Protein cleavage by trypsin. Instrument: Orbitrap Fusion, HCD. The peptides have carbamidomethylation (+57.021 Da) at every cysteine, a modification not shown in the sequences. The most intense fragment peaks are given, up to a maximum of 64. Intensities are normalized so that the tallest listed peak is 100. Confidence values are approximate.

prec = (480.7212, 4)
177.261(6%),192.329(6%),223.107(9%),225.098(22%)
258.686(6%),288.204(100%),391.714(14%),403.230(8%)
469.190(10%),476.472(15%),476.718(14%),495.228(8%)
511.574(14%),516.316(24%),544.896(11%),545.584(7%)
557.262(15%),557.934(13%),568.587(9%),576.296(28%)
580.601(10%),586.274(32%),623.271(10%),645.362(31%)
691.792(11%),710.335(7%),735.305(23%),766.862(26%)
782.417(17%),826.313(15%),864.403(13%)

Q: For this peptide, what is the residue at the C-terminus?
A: Arginine, i.e. R.

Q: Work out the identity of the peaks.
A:
| m/z | ion |
|---|---|
| 288.204 | y2 |
| 586.274 | y15+++ |
| 645.362 | y5 |
| 576.296 | y10++ |
| 766.862 | y13++ |
| 516.316 | y4 |
| 225.098 | int(SH) |
| 782.417 | y6 |
| 826.313 | b7 |
| 476.472 | prec-NH3++++ |
| 557.262 | y14+++ |
| 511.574 | y13+++ |
| 391.714 | y6++ |
| 544.896 | b14+++ |
| 223.107 | a2 |
| 403.230 | y3 |

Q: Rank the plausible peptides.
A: YSHHEDGPSQHEIDLR, very high

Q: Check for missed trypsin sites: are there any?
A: No.

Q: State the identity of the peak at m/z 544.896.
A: Ion b14+++ is the peak at m/z 544.896: the first 14 residues (YSHHEDGPSQHEID), charge 3+.

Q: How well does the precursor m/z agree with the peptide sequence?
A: Taking 480.7212 as the calculated m/z, the error equals -0.1 ppm.